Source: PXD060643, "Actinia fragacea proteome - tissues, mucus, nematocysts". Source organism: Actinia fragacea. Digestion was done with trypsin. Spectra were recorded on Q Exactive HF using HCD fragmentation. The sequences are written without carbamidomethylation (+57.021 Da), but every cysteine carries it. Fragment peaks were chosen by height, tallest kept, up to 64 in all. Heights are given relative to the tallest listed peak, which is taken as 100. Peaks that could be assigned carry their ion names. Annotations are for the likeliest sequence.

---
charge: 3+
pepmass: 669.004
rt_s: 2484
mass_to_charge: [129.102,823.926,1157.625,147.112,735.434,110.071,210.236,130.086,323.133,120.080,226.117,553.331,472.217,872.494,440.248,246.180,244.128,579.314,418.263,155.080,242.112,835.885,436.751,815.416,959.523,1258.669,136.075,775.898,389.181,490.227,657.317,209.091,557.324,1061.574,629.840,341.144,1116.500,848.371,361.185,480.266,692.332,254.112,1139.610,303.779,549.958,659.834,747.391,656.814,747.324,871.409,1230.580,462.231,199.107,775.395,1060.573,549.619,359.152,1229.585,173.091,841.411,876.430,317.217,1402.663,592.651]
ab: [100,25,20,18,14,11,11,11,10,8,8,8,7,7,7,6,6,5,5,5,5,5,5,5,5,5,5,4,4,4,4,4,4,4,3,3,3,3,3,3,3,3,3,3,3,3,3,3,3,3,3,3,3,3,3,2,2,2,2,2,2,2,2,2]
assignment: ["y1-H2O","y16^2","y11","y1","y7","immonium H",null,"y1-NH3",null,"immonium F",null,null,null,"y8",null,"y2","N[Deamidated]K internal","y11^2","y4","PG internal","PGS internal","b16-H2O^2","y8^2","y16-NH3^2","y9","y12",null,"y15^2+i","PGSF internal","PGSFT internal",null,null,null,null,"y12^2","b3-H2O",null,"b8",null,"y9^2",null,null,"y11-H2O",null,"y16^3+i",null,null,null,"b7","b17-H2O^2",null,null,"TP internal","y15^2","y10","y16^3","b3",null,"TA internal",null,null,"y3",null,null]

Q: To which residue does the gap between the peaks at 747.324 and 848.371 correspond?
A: That is a gap of 101.047, so it matches threonine (T) (residue mass 101.048).

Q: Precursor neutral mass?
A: In daltons, 2003.990, from (m/z − 1.00728) × 3.

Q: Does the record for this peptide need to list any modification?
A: Yes. What should be reported: deamidation on N2.

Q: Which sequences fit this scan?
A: DN[Deamidated]KPGSFTPTSHGFLTAVK
Probability: 95%